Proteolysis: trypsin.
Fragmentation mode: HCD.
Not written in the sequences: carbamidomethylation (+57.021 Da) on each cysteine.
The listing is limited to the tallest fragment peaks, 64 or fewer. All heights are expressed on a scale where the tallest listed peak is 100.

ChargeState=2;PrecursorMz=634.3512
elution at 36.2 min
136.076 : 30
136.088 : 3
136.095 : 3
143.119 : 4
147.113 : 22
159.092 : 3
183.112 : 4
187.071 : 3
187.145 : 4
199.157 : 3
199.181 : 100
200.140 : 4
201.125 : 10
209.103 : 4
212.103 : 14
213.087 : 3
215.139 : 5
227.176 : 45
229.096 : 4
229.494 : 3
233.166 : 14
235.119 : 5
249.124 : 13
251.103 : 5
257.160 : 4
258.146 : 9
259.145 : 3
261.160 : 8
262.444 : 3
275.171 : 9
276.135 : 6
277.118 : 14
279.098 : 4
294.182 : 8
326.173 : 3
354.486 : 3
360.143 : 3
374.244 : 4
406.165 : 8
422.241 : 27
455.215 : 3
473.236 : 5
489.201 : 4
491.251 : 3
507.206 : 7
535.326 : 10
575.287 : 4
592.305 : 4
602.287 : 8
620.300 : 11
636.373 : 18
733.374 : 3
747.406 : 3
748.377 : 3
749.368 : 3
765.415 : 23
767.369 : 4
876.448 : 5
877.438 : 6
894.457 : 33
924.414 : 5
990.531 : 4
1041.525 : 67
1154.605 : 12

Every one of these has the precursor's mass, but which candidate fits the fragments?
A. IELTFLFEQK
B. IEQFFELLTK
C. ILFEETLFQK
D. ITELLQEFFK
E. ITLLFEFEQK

C
Matched fragment ions of the b and y series: 3 for A, 2 for B, 12 for C, 4 for D and 4 for E.

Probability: 99%
Matched peaks: 147.113 is y1, 187.145 is internal-TL-28, 199.181 is a2, 215.139 is internal-TL, 227.176 is b2, 233.166 is internal-LF-28, 249.124 is internal-FE-28, 257.160 is y2-18, 258.146 is y2-17, 261.160 is internal-LF, 275.171 is y2, 276.135 is internal-FQ, 277.118 is internal-FE, 374.244 is b3, 422.241 is y3, 491.251 is internal-ETLF, 507.206 is internal-FEET, 535.326 is y4, 636.373 is y5, 733.374 is b6, 747.406 is y6-18, 765.415 is y6, 876.448 is y7-18, 877.438 is y7-17, 894.457 is y7, 1041.525 is y8, 1154.605 is y9